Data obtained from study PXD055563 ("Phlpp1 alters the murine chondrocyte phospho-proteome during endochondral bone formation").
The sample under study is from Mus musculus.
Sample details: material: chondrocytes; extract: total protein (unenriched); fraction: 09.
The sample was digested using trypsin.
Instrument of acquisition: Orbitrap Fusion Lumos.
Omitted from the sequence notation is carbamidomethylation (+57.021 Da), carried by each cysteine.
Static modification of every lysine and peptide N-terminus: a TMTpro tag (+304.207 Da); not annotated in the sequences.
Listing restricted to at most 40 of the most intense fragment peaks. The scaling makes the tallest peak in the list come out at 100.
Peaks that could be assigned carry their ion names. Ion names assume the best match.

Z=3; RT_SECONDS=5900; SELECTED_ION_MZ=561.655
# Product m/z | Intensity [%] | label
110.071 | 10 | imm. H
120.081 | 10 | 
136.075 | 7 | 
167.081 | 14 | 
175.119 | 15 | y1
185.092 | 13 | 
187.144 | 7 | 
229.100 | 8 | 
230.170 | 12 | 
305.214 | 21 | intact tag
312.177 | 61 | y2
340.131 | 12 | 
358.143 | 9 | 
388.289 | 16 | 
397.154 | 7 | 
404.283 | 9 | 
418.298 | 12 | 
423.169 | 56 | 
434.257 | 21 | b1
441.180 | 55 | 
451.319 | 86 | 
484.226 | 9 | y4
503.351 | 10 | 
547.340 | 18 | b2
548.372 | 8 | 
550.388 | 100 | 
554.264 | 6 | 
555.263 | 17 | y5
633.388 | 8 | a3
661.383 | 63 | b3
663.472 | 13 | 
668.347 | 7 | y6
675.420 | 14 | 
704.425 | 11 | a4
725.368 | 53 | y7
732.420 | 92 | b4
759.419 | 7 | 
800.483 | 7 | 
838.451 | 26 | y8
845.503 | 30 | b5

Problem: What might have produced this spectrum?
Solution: ELNALIGLAGDHR, high, 99%